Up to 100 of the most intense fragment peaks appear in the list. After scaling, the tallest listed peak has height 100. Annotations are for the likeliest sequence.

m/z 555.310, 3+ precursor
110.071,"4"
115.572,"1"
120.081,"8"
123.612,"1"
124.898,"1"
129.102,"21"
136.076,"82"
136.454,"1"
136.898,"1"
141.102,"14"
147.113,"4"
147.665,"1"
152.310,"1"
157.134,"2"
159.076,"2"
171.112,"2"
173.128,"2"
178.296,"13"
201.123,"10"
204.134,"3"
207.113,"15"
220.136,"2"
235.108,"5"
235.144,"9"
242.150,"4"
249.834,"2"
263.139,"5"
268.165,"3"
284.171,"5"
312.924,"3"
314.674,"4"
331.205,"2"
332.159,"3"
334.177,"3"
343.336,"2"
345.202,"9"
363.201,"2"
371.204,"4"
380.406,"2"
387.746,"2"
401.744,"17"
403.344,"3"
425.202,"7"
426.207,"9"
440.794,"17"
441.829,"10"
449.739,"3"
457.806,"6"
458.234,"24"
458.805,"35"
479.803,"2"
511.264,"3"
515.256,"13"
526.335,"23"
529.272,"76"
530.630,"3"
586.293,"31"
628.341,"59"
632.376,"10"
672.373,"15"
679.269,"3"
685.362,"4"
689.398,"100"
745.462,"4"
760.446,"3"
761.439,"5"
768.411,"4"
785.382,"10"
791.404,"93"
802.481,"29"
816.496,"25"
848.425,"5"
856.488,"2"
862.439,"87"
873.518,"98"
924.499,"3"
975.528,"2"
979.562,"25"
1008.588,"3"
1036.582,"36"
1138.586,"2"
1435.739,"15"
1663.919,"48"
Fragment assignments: y1+ = 147.113, y2+ = 284.171, y3+ = 371.204, y4+ = 458.234, y5+ = 529.272, y6+ = 628.341, y6++ = 314.674, y7+ = 791.404, y8+ = 862.439, y9+ = 975.528, y10+ = 1138.586, b4+ = 526.335, b5+ = 689.398, b5++ = 345.202, b6+ = 802.481, b6++ = 401.744, b7+ = 873.518, b8+ = 1036.582, y1-H2O+ = 129.102, y5-H2O+ = 511.264, b2-NH3+ = 268.165, b5-NH3+ = 672.373, b7-NH3+ = 856.488, a8+ = 1008.588, precursor+ = 1663.919, AS internal = 159.076, VA internal = 171.112, AY-CO internal = 207.113, AY internal = 235.108, YV-CO internal = 235.144, IQ internal = 242.150, YV internal = 263.139, AYV internal = 334.177, immonium H = 110.071, immonium Y = 136.076
Likeliest peptide: K(cam)VIQYLAYVASSHK (20%) / (cam)-KVIQYLAYVASSHK (5%)

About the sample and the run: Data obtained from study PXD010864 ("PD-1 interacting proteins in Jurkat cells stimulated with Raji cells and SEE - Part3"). Source species: Homo sapiens. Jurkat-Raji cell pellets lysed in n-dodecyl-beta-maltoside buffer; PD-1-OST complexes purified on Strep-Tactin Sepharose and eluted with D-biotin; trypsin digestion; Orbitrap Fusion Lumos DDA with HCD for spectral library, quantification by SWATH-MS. Sample details: strain: Jurkat T cells with Raji B cells; material: cell lysate; extract: Strep-Tactin affinity purification of PD-1 complexes. Digestion of the proteins employed trypsin. Mass spectrometer: Orbitrap Fusion Lumos. Where isotope peaks gave a fragment's charge, it was converted to its singly charged m/z.